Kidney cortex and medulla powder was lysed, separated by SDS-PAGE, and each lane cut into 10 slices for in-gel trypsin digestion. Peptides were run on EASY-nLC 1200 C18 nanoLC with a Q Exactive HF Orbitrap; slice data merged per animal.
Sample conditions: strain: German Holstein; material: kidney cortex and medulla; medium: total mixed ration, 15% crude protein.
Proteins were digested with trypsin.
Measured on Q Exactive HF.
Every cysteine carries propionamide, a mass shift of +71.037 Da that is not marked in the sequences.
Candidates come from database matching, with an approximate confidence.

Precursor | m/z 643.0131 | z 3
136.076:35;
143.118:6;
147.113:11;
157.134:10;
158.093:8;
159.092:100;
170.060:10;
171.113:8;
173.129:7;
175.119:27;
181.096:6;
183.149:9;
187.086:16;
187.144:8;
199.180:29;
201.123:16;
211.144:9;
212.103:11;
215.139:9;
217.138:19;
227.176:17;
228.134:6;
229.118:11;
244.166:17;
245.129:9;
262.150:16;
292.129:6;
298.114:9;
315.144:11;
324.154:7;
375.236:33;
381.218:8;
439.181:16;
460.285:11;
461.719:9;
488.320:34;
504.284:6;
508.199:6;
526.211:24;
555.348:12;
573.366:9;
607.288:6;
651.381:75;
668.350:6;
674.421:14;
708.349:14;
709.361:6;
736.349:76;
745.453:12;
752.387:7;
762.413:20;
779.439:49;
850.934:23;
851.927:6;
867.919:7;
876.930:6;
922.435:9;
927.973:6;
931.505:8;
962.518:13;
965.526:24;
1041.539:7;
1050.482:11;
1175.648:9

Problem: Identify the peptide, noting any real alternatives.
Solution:
  LLPPEDSPLWQYLLSR, probability 99%

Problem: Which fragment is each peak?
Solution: 175.119 y1; 262.150 y2; 375.236 y3; 488.320 y4; 651.381 y5; 779.439 y6; 965.526 y7; 1175.648 y9; 850.934 y14^2+; 227.176 b2; 752.387 b7; 962.518 b9; 158.093 y1-17; 762.413 y6-17; 381.218 y6-18^2+; 199.180 a2; 173.129 int(LS-28); 183.149 int(LP-28); 201.123 int(LS); 211.144 int(LP); 292.129 int(QY); 315.144 int(WQ); 324.154 int(PPE); 439.181 int(PPED); 526.211 int(PPEDS); 136.076 immonium Y; 159.092 immonium W

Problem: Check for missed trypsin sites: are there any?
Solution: None.

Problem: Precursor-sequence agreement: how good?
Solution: Against the calculated m/z of 643.0156, the error is -4.0 ppm.